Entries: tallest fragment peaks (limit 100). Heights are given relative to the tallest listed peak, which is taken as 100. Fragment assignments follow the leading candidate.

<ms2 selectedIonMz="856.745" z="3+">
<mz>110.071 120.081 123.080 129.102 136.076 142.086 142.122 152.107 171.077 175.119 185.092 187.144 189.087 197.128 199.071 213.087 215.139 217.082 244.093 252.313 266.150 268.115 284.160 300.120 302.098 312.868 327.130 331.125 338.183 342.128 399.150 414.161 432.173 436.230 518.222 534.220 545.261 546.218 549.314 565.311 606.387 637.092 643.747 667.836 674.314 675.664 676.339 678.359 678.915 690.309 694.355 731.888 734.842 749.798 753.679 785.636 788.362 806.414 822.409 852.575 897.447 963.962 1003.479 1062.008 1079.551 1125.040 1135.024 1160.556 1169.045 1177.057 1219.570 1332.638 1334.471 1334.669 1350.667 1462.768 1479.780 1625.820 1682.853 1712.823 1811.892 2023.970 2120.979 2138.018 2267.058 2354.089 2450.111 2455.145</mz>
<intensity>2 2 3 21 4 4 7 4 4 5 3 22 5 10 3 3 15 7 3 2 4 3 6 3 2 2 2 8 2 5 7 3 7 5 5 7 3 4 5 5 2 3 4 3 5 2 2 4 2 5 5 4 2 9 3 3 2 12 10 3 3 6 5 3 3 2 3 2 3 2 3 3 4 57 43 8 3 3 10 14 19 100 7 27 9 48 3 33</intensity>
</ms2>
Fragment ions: none
Leading candidate: unassigned

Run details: Sample: Homo sapiens. Experimental condition: strain: HEK293T; material: cell lysate pulldown; extract: neutravidin affinity pulldown. Proteolytic enzyme: trypsin. MS used: Orbitrap Exploris 480. The software merged each recognised isotope cluster into one peak at charge 1.